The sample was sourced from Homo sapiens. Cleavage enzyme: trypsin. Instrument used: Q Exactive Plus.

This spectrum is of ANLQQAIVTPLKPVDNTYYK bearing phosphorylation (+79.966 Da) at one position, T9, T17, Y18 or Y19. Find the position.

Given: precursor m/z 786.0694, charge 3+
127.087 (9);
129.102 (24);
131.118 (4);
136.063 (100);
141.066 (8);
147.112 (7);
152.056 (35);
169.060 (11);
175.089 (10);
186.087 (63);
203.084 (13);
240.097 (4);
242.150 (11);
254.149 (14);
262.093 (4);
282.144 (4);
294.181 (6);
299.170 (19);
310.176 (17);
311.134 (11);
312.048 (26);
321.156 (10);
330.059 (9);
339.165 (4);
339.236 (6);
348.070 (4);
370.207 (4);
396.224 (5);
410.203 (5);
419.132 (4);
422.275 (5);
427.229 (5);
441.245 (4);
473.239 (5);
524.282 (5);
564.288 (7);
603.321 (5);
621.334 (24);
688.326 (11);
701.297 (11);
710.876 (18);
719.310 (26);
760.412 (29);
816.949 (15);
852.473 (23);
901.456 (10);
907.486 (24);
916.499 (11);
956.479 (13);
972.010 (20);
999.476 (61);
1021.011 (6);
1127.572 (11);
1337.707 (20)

The site is T9, and the peptide is written ANLQQAIVT(ph)PLKPVDNTYYK. The modification must be on T9, not on T17, to fit y5 at 688.326, y8 at 999.476 and y11 at 1337.707. ion(s): y5 at 688.326, y8 at 999.476 and y11 at 1337.707 | fits: T9 | does not fit: Y18. Putting the modification on T9 matches y2 at 310.176, y8 at 999.476 and y11 at 1337.707; putting it on Y19 does not.

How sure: confident, 99%
Marked peaks:
y1-H2O	129.10
y1	147.11
b2-NH3	169.06
b2	186.09
int LQ	242.15
b3-NH3	282.14
b3	299.17
y2	310.18
int PLK	339.24
int LQQ	370.21
b4-NH3	410.20
b4	427.23
int LQQA	441.25
y3	473.24
y9 2+	564.29
y5	688.33
y12-H3PO4 2+	710.88
y13-H3PO4 2+	760.41
y14-H3PO4 2+	816.95
y15-H3PO4 2+	852.47
y15 2+	901.46
y16-H3PO4 2+	916.50
y16-H2O 2+	956.48
y8	999.48
y17-NH3 2+	1021.01
y9	1127.57
y11	1337.71